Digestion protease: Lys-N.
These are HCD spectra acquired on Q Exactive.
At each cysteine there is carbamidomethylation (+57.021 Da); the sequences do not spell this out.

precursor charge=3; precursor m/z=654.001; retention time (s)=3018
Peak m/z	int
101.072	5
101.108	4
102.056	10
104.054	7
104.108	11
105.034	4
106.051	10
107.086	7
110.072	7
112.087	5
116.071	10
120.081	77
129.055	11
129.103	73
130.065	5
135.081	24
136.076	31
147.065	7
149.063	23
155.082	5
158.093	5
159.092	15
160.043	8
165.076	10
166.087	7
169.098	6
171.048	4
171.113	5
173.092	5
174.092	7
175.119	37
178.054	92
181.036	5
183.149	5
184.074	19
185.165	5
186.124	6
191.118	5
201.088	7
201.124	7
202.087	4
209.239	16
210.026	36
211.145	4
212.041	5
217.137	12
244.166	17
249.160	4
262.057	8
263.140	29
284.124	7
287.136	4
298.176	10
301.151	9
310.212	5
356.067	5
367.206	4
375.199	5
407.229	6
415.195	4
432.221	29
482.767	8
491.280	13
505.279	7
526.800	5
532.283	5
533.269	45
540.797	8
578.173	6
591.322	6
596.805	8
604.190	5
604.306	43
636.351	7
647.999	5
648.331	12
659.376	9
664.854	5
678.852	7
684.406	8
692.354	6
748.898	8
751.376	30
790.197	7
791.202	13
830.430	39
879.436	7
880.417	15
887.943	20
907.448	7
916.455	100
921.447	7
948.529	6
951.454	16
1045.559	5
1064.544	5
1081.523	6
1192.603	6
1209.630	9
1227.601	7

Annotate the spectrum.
[(175.119, "y1"), (375.199, "y3"), (432.221, "y4"), (533.269, "y5"), (604.306, "y6"), (751.376, "y7"), (880.417, "y8"), (951.454, "y9"), (1064.544, "y10"), (1227.601, "y11"), (692.354, "y12(2+)"), (748.898, "y13(2+)"), (830.430, "y14(2+)"), (887.943, "y15(2+)"), (916.455, "y16(2+)"), (186.124, "b2"), (301.151, "b3"), (367.206, "b6(2+)"), (505.279, "b8(2+)"), (540.797, "b9(2+)"), (1209.630, "b10"), (678.852, "b11(2+)"), (158.093, "y1-NH3"), (287.136, "y2-NH3"), (415.195, "y4-NH3"), (907.448, "y16-H2O(2+)"), (169.098, "b2-NH3"), (284.124, "b3-NH3"), (879.436, "b7-NH3"), (532.283, "b9-NH3(2+)"), (1192.603, "b10-NH3"), (596.805, "b10-NH3(2+)"), (101.108, "a1"), (647.999, "prec-H2O(3+)"), (648.331, "prec-NH3(3+)"), (155.082, "internal AT-H2O"), (173.092, "internal AT"), (201.088, "internal AE"), (102.056, "immonium E"), (112.087, "immonium R-NH3"), (120.081, "immonium F"), (136.076, "immonium Y")]

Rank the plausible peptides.
KGDYLRYLAEFATGAER [high, 90%]